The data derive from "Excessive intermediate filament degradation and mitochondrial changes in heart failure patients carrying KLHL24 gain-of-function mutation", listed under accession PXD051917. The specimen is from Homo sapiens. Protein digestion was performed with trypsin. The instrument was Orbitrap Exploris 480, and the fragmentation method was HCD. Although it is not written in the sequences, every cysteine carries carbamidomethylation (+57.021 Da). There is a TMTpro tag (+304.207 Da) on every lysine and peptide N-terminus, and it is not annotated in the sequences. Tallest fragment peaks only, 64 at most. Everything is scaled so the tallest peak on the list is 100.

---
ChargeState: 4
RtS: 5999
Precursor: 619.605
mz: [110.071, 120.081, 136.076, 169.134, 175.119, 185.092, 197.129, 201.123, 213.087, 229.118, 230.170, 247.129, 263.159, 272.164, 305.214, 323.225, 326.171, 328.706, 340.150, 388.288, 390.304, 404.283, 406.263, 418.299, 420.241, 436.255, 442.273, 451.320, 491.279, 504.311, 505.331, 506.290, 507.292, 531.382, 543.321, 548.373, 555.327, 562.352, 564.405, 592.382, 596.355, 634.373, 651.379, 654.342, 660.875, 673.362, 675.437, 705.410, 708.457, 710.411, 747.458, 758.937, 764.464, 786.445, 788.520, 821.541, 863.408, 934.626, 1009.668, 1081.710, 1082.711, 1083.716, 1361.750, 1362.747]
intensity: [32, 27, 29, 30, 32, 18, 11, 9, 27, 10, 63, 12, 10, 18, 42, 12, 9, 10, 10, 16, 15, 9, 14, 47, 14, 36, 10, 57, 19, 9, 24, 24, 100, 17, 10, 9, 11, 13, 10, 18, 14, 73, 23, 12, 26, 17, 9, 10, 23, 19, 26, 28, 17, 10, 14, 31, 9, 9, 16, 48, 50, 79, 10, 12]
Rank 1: TVEIPDPVEAGEEVKVR (confidence 0.99)
Share of listed intensity explained: 22% | Cleavages seen: 9 of 16 | Protein's organism: Homo sapiens | Residues whose order the peaks leave open: P5-D6, A10-V16
Assigned peaks: 175.119 (y1), 305.214 (cleaved tag), 406.263 (b1), 505.331 (b2), 506.290 (y11(3+)), 596.355 (y8(2+)), 634.373 (b3), 660.875 (y9(2+)), 710.411 (y10(2+)), 747.458 (b4), 758.937 (y11(2+))